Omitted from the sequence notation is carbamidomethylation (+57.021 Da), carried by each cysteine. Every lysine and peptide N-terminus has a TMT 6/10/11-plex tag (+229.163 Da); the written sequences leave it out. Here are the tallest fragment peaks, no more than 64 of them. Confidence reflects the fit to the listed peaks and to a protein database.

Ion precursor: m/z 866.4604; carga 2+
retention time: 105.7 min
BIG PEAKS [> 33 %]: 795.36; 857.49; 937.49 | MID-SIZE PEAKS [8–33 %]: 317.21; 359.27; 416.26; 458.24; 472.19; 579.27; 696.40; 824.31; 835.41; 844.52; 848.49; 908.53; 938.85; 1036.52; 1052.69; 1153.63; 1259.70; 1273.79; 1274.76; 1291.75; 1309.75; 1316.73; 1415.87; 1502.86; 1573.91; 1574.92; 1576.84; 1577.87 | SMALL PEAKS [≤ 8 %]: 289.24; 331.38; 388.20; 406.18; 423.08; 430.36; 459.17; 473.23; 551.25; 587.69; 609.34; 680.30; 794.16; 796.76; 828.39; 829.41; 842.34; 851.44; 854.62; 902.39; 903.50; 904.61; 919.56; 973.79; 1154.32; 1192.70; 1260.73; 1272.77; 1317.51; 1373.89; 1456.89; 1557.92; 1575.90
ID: SVYTDLQSSVFTR (99%)
Molecular formula: C74[13C]4H123N18[15N]O25
Theoretical neutral mass: 1730.9042 Da
Intensity explained: 62%
Cleavages seen: 11 of 12
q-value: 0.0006
From protein: Uncharacterized protein (PAPYR_1210, A0ABQ8UZ49)
Location: 56-68
Measured neutral mass: 1730.906 Da
Cleavage: one end was not made by the enzyme
Order taken from the database: S9-V10
Assignments:
609.34,y5
696.40,y6
824.31,y7
937.49,y8
1052.69,y9
1153.63,y10
1316.73,y11
1415.87,y12
317.21,b1
416.26,b2
579.27,b3
680.30,b4
795.36,b5
908.53,b6
1036.52,b7
1309.75,b10
1456.89,b11
1557.92,b12
406.18,y3-NH3
919.56,y8-H2O
1192.70,b9-H2O
1291.75,b10-H2O
289.24,a1
388.20,a2
551.25,a3
857.49,precursor-H2O 2+

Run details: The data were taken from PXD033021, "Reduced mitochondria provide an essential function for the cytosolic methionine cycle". Organism(s): Paratrimastix pyriformis. Sample conditions: material: cells; tmt channels: differential centrifugation subcellular fractions (LOPIT). Digestion: trypsin. Run on Orbitrap Fusion, fragmented with CID. MS2 resolution: low (0.5 m/z tolerance).